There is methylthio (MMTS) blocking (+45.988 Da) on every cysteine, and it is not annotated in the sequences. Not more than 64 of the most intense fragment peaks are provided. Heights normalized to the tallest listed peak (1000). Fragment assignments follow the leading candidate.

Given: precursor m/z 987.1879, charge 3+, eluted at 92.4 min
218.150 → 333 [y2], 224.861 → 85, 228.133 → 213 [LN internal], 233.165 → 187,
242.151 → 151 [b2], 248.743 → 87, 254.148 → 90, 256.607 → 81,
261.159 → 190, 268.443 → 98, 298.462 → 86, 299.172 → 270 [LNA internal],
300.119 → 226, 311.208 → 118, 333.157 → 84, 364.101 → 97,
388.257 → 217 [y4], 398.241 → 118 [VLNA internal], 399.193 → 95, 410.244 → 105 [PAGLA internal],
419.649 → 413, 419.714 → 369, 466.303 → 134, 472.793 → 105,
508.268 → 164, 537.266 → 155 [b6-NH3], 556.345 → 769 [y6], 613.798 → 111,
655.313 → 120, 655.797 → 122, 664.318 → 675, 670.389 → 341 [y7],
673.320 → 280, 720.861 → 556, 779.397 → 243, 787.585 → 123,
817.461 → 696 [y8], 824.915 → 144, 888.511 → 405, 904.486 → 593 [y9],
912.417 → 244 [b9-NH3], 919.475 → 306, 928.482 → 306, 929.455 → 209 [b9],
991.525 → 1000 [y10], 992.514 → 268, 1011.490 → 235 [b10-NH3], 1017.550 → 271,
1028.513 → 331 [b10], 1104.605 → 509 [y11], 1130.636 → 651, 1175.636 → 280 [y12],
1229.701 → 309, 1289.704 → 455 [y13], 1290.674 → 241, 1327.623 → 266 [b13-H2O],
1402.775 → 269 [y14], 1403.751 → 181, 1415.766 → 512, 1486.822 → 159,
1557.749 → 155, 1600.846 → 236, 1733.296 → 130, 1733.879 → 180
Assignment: QLSGPANNFVSETLVLNALSSFNPAGLAK - confident
Mods: none; Precursor mass error: -1.1 ppm; Matched intensity: 45%; Source protein: Keratin-associated protein 5-4-like (LOC113470498, A0A3Q0J8M7); Position in protein: 20-48; Taxon: Diaphorina citri; Measured neutral mass: 2958.542 Da; Order taken from the database: Q1-L2, S3-F9, S11-V15, P24-A25, G26-L27, A28-K29
Probably co-isolated: FIINAGEVLEAPVIWFR, charge 2, m/z 987.55; its peaks: b2 261.159, y3 508.268, y7 888.511, y8 1017.550, y9 1130.636, y10 1229.701, y12 1415.766, y14 1600.846

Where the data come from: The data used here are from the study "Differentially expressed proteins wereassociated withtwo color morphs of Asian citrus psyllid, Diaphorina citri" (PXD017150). organism=Diaphorina citri. The protease used was trypsin. MS instrument: Q Exactive.